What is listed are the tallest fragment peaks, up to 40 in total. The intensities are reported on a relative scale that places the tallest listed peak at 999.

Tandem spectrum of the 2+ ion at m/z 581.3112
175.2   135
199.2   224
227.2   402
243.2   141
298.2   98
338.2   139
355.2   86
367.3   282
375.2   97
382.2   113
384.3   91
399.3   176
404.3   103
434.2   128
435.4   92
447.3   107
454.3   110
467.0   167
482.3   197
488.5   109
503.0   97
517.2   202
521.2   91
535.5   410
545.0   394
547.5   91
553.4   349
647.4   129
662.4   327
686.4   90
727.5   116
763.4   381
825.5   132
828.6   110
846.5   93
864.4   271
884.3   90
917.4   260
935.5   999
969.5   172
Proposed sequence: LLATTTDAAER, 0.99
Monoisotopic mass: 1160.6037 Da
Intensity explained: 49%
Measured neutral mass: 1160.608 Da
Fragment ions: y9+ 935.5, b2+ 227.2, y7+ 763.4, y6+ 662.4, y8+ 864.4, y9-H2O+ 917.4, a2+ 199.2, b5-H2O+ 482.3, b4+ 399.3, b10-H2O+ 969.5, y1+ 175.2, y7++ 382.2, b3+ 298.2, y3+ 375.2

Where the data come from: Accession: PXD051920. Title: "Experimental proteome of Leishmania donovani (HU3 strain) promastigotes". Species sampled: Leishmania donovani. Mid-log promastigotes lysed in SDS/urea buffer; S-Trap trypsin digestion or short-run SDS-PAGE in-gel digestion with trypsin or chymotrypsin; C18 desalting; nanoLC (180 min gradient, C18) on LTQ-Orbitrap Velos Pro, top-20 DDA with dynamic exclusion. Recorded for this sample: strain: HU3; material: promastigote cells; time: mid-logarithmic growth phase; medium: RPMI with 10% fetal bovine serum and hemin. Cleaved with trypsin. MS used: LTQ Orbitrap Velos. Expect fragment mass errors of up to 0.5 m/z.